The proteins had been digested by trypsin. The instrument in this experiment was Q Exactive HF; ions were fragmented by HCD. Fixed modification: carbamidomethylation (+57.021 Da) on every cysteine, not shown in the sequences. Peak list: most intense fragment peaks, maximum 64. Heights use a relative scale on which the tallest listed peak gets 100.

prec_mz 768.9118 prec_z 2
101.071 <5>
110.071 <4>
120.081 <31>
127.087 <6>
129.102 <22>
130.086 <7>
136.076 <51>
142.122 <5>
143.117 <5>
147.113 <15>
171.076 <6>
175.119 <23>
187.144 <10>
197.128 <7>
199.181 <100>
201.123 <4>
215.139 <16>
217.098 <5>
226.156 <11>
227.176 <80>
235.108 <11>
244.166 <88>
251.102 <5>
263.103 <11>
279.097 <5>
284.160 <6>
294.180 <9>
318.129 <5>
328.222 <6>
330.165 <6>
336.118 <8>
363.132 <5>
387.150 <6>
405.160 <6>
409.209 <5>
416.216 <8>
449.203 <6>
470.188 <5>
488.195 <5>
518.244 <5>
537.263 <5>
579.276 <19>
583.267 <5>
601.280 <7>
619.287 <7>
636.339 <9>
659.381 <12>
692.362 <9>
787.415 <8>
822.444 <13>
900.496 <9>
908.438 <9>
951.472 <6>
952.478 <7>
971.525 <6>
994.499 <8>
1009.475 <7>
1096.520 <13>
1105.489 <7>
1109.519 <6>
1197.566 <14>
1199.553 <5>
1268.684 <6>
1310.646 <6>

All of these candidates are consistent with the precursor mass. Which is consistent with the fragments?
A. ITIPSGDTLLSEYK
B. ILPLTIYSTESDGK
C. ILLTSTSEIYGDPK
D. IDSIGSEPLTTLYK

ILLTSTSEIYGDPK, candidate C. Ion types: b and y; matched: 3 for A, 3 for B, 10 for C and 1 for D.

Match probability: 0.99
Fragment assignments: [(199.181, "a2"), (244.166, "y2"), (227.176, "b2"), (136.076, "immonium Y"), (129.102, "y1-H2O"), (579.276, "y5"), (215.139, "LT internal"), (147.113, "y1"), (1197.566, "y11"), (1096.520, "y10"), (226.156, "y2-H2O"), (187.144, "LT-CO internal"), (692.362, "y6"), (908.438, "y8"), (336.118, "YGD internal"), (416.216, "y4"), (197.128, "LT-H2O internal"), (130.086, "y1-NH3"), (1310.646, "y12"), (330.165, "SEI internal"), (405.160, "STSE internal"), (449.203, "IYGD internal"), (328.222, "LLT internal"), (318.129, "TSE internal")]
Probable co-eluting peptide: FDYDGDYGTVLNR, charge 2, m/z 767.84; its peaks: y1 175.119, b2 263.103, y6 659.381, y7 822.444, y9 994.499, y10 1109.519